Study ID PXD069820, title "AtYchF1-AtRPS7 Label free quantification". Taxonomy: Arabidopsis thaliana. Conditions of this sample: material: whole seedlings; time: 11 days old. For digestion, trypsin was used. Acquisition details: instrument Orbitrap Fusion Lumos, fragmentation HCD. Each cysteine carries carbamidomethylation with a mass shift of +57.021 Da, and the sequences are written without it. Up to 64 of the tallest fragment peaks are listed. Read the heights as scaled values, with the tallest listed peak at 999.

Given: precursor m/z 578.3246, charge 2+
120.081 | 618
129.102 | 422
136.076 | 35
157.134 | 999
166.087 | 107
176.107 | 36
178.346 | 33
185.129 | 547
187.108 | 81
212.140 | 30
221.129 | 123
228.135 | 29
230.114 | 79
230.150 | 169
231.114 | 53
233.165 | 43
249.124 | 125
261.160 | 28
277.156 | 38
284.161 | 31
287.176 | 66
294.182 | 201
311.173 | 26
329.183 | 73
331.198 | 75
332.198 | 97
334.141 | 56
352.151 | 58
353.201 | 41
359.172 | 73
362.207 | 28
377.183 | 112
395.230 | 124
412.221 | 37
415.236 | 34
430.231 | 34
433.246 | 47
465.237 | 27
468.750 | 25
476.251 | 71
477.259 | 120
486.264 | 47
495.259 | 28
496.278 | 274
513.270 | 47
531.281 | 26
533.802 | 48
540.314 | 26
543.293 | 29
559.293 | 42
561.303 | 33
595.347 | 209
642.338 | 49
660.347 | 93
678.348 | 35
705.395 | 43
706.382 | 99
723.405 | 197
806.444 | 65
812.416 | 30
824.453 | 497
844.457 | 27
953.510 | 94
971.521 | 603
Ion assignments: 166.087: y1+, 294.182: y2+, 395.230: y3+, 496.278: y4+, 595.347: y5+, 723.405: y6+, 362.207: y6++, 824.453: y7+, 971.521: y8+, 486.264: y8++, 185.129: b2+, 332.198: b3+, 433.246: b4+, 561.303: b5+, 277.156: y2-NH3+, 705.395: y6-H2O+, 706.382: y6-NH3+, 353.201: y6-H2O++, 806.444: y7-H2O+, 953.510: y8-H2O+, 477.259: y8-H2O++, 533.802: y9-H2O++, 415.236: b4-H2O+, 543.293: b5-H2O+, 844.457: b8-H2O+, 157.134: a2+, 212.140: internal-TK-H2O, 221.129: internal-FT-CO, 228.135: internal-QV, 230.114: internal-TQ, 230.150: internal-TK, 231.114: internal-FT-H2O, 233.165: internal-LF-CO, 249.124: internal-FT, 261.160: internal-LF, 311.173: internal-TQV-H2O, 329.183: internal-TQV, 331.198: internal-TTK, 359.172: internal-FTQ-H2O, 377.183: internal-FTQ, 430.231: internal-TQVT, 476.251: internal-FTQV, 120.081: immonium F
Interpretation: ALFTQVTTKF
Estimated probability: 99%
Molecular formula: C55H86N12O15; Order taken from the database: A1-L2